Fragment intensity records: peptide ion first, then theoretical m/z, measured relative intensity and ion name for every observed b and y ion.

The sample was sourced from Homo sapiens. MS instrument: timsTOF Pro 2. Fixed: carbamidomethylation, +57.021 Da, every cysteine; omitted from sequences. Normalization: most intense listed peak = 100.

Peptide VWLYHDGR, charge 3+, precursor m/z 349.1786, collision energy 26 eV
232.140 70 y2+
324.148 26 y5++
347.167 62 y3+
380.690 32 y6++
484.226 29 y4+
647.290 100 y5+
760.374 71 y6+
871.410 3 b7+

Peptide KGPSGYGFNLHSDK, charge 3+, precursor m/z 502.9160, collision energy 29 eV
262.140 7 y2+
349.172 27 y3+
427.230 25 b5+
430.717 48 y7++
454.717 41 b9++
459.227 31 y8++
486.231 100 y4+
569.270 26 y10++
579.788 46 b11++
590.293 24 b6+
599.315 23 y5+
612.786 20 y11++
623.304 30 b12++
647.315 33 b7+
661.312 31 y12++
680.818 31 b13++
689.823 25 y13++
713.358 31 y6+
794.383 15 b8+
860.426 23 y7+
908.426 26 b9+
917.448 13 y8+
1021.510 20 b10+
1080.511 16 y9+
1137.532 18 y10+
1224.564 10 y11+

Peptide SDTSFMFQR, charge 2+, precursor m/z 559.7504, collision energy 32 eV
203.066 5 b2+
303.178 7 y2+
304.114 9 b3+
391.146 7 b4+
450.246 51 y3+
538.214 9 b5+
581.286 100 y4+
669.255 5 b6+
728.355 59 y5+
815.387 87 y6+
816.323 4 b7+
916.435 42 y7+
1031.462 2 y8+

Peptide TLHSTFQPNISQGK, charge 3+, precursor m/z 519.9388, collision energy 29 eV
332.193 56 y3+
352.198 51 b3+
408.206 13 b7++
419.225 50 y4+
532.309 41 y5+
540.278 30 b5+
646.352 43 y6+
687.346 44 b6+
743.405 100 y7+
815.405 56 b7+
912.457 15 b8+
1026.500 5 b9+

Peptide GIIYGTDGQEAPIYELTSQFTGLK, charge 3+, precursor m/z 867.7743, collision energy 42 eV
284.197 61 b3+
317.218 44 y3+
418.266 71 y4+
447.260 90 b4+
497.782 70 y9++
504.282 27 b5+
562.303 60 y10++
565.334 41 y5+
605.329 43 b6+
643.835 73 y11++
693.393 38 y6+
720.356 40 b7+
748.903 100 y13++
777.378 32 b8+
780.425 84 y7+
881.473 90 y8+
905.436 35 b9+
994.557 73 y9+
1034.479 46 b10+
1049.521 46 y19++
1078.031 53 y20++
1105.516 54 b11+
1123.599 36 y10+
1159.563 73 y21++
1202.569 27 b12+
1286.663 62 y11+
1315.653 20 b13+
1496.800 18 y13+

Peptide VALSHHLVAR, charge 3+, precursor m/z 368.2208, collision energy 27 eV
246.156 7 y2+
284.197 6 b3+
298.187 12 y5++
345.224 7 y3+
366.717 11 y6++
410.233 14 y7++
458.309 26 y4+
466.775 13 y8++
502.293 25 y9++
595.367 100 y5+
732.426 11 y6+
758.431 7 b7+
819.458 14 y7+
932.542 5 y8+

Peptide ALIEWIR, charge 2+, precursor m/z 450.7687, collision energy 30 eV
288.203 39 y2+
474.282 35 y3+
603.325 100 y4+
716.409 51 y5+
829.493 25 y6+

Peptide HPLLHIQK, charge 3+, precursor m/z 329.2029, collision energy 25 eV
235.119 100 b2+
348.203 48 b3+
388.255 66 y3+
461.287 35 b4+
525.314 50 y4+
598.346 45 b5+
638.398 42 y5+
751.482 30 y6+